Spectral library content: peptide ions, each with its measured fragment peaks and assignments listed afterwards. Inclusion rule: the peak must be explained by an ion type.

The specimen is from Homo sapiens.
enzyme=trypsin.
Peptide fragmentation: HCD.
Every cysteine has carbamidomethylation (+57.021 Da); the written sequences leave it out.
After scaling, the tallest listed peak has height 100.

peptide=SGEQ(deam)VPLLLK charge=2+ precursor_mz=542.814
117.066/6.5 (a2)
129.102/3.0 (y1-H2O)
130.086/3.0 (y1-NH3)
145.060/21.9 (b2)
147.112/9.3 (y1)
159.075/2.2 (internal-GE-CO)
183.148/1.8 (internal-PL-CO)
187.071/13.2 (internal-GE)
211.143/8.5 (internal-PL)
241.081/6.1 (internal-EQ(deam)-H2O)
242.184/1.8 (y2-H2O)
246.107/1.6 (a3)
256.091/3.1 (b3-H2O)
259.091/10.6 (internal-EQ(deam))
260.196/13.2 (y2)
274.102/18.7 (b3)
292.210/7.8 (y5^2)
316.113/8.6 (internal-GEQ(deam))
324.228/18.4 (internal-PLL)
373.278/11.7 (y3)
375.148/2.2 (a4)
385.132/7.3 (b4-H2O)
403.145/20.4 (b4)
437.309/9.3 (internal-PLLL)
474.214/3.3 (a5)
484.202/2.2 (b5-H2O)
486.360/2.5 (y4)
502.208/2.4 (b5)
583.416/100.0 (y5)
682.483/31.5 (y6)
811.526/44.1 (y7)
940.570/9.7 (y8)
997.582/5.3 (y9)
P(correct): 99%